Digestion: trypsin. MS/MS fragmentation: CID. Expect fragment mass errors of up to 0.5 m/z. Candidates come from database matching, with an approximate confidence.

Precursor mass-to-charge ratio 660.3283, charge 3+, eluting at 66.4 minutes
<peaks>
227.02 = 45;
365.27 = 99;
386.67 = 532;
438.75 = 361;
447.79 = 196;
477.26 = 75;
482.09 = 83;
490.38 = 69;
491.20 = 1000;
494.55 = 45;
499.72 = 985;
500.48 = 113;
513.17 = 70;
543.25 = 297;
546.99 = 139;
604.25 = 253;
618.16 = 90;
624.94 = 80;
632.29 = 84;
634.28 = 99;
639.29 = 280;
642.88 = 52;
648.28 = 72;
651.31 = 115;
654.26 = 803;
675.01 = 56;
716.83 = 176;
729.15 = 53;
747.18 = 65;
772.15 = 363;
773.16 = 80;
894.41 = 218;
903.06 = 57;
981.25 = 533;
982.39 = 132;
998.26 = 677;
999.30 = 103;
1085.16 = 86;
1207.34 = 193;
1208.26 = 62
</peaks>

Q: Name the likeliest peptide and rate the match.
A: {"(+229.16)-SPVFSFSPEPGAGDEAR": "very high"}

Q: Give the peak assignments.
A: 546.99 -> y5, 618.16 -> y6, 675.01 -> y7, 772.15 -> y8, 386.67 -> y8++, 998.26 -> y10, 499.72 -> y10++, 1085.16 -> y11, 543.25 -> y11++, 513.17 -> b3, 747.18 -> b5, 894.41 -> b6, 447.79 -> b6++, 981.25 -> b7, 1207.34 -> b9, 604.25 -> b9++, 716.83 -> b12++, 903.06 -> b16++, 651.31 -> y13-H2O++, 729.15 -> b5-H2O, 654.26 -> precursor-H2O+++, 773.16 -> y8 iso1, 982.39 -> b7 iso1, 999.30 -> y10 iso1, 1208.26 -> b9 iso1